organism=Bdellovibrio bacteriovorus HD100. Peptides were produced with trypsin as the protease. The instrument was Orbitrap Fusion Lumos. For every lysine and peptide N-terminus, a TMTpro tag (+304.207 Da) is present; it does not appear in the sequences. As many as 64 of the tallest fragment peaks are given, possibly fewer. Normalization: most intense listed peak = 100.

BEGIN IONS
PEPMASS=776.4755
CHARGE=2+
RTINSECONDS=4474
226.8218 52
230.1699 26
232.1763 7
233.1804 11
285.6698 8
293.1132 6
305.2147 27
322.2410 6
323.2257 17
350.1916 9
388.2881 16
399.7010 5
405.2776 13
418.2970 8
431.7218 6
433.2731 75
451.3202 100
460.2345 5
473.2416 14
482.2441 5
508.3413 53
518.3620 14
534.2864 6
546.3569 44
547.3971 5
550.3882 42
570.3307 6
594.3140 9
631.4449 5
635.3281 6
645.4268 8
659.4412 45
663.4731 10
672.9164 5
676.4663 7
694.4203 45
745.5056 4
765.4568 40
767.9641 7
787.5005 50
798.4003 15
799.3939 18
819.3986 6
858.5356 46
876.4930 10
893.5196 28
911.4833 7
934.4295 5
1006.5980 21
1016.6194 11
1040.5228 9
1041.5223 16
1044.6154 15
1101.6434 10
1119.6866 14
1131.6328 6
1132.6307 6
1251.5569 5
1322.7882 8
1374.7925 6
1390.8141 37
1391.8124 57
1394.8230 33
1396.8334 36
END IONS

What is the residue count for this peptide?
It contains 8 residues.

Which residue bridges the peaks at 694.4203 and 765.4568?
The residue matching the gap of 71.0365 is alanine (A), residue mass 71.0371.

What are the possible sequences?
QILQAWGK, very strong

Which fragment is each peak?
305.2147 cleaved tag
405.2776 a1
433.2731 b1
451.3202 y1
508.3413 y2
518.3620 a2
546.3569 b2
631.4449 a3
659.4412 b3
694.4203 y3
765.4568 y4
767.9641 parent-NH3^2
787.5005 b4
858.5356 b5
876.4930 y5-NH3
893.5196 y5
1006.5980 y6
1016.6194 a6
1044.6154 b6
1101.6434 b7
1119.6866 y7
Probable second peptide in the scan: AGHEYTLWMDGEEVMVR (3+, m/z 776.38): b3 570.3307, y7 819.3986, y8 934.4295, y10 1251.5569